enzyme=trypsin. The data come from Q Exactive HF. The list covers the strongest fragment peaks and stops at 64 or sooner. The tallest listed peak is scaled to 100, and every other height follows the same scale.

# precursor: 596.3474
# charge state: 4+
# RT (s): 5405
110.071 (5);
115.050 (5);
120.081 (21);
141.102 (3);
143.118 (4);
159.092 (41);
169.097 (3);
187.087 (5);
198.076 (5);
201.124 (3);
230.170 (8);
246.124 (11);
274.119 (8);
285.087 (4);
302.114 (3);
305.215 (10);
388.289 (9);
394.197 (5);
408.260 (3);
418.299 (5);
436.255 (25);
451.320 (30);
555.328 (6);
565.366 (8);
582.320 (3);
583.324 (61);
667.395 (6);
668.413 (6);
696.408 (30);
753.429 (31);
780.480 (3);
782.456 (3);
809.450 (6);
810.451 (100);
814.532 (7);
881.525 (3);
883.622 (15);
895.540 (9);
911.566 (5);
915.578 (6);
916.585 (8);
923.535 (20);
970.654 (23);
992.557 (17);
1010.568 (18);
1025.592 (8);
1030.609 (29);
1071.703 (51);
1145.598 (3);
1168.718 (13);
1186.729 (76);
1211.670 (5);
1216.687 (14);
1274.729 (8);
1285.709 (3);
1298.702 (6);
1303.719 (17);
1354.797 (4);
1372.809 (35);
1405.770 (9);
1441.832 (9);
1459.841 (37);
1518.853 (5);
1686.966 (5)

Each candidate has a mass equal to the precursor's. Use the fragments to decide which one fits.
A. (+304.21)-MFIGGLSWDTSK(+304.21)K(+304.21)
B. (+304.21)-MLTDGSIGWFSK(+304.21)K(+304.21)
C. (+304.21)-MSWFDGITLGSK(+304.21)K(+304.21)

The answer is A.

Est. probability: 0.99
Ions assigned: GG internal 115.050, imm. F 120.081, imm. W 159.092, LS internal 201.124, SW-28 internal 246.124, SW internal 274.119, WD internal 302.114, whole tag 305.215, a1 408.260, b1 436.255, y1 451.320, a2 555.328, b2 583.324, a3 668.413, b3 696.408, b4 753.429, a5 782.456, b5 810.451, y2 883.622, a6 895.540, b6 923.535, y3 970.654, b7-18 992.557, b7 1010.568, y4 1071.703, y5-18 1168.718, y5 1186.729, y6-18 1354.797, y6 1372.809, y7-18 1441.832, y7 1459.841, y10 1686.966